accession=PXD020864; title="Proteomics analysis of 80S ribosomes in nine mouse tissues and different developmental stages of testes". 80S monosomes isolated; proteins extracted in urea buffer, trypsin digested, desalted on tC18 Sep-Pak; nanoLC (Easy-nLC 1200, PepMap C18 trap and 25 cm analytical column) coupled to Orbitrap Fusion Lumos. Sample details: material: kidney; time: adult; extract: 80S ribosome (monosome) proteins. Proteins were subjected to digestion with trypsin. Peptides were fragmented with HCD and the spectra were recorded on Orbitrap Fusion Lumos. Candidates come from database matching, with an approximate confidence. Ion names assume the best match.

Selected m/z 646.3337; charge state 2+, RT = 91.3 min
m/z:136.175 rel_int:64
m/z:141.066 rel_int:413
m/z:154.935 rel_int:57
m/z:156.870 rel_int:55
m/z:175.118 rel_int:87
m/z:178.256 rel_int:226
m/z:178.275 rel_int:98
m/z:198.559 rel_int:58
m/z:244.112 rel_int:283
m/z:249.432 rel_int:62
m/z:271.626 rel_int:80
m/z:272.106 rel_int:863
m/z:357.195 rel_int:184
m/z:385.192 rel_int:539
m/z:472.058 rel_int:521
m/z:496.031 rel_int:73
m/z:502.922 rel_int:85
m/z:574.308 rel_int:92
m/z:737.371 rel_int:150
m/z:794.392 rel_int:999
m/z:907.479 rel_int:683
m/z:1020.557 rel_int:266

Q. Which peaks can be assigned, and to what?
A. 794.392 y6; 272.106 b2; 907.479 y7; 385.192 b3; 141.066 b1; 244.112 a2; 1020.557 y8; 357.195 a3; 737.371 y5; 574.308 y4; 175.118 y1

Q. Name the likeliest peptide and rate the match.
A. [+43.0058]-PMILGYWNVR 0.85 or none of these 0.15

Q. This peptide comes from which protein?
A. Glutathione S-transferase Mu 1 (Gstm1, P10649), residues 2 to 11.

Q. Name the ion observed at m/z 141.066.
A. m/z 141.066: b1, the first residue (P), charge 1+.

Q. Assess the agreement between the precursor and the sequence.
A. By calculation the m/z is 646.3344, which means an error of -1.1 ppm.